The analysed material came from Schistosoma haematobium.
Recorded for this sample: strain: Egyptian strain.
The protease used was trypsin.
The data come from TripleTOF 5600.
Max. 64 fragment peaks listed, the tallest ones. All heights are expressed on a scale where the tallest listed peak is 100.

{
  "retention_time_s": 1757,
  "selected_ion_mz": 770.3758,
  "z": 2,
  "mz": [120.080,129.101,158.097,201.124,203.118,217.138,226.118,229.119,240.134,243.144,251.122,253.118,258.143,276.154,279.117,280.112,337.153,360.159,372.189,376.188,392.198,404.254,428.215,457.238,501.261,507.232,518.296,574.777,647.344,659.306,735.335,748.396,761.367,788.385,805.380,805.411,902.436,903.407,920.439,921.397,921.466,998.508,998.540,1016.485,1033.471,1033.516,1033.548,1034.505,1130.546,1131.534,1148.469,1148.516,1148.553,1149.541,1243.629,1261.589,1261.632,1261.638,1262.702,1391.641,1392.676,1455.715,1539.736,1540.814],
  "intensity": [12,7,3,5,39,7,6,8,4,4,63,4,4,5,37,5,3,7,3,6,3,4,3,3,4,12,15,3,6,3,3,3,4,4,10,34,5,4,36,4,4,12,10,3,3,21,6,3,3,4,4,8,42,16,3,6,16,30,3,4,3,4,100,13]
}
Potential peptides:
1. FMIDLDGTENKEK, probability 0.99
Mods: none | Molecular formula: C66H106N16O24S | Theoretical neutral mass: 1538.7287 Da | Precursor error: +5.4 ppm | Cleavages seen: 11 of 12 | From protein: Enolase (ENO1_1, A0A095AJN4) | Location: 93-105
Labelled peaks: imm(F) (120.08), int ID-28 (201.12), int ID (229.12), a2 (251.12), y2-18 (258.14), y2 (276.15), b2 (279.12), int MID (360.16), int ENK (372.19), b3 (392.20), y3 (404.25), y4-17 (501.26), b4 (507.23), y4 (518.30), y10(2+) (574.78), y5 (647.34), b6 (735.34), y6 (748.40), precursor-18(2+) (761.37), y7-17 (788.39), y7 (805.41), y8-18 (902.44), y8-17 (903.41), y8 (920.44), y9-17 (1016.49), y9 (1033.52), y10-18 (1130.55), y10-17 (1131.53), y10 (1148.55), y11-18 (1243.63), y11 (1261.63), y12 (1392.68), precursor (1539.74)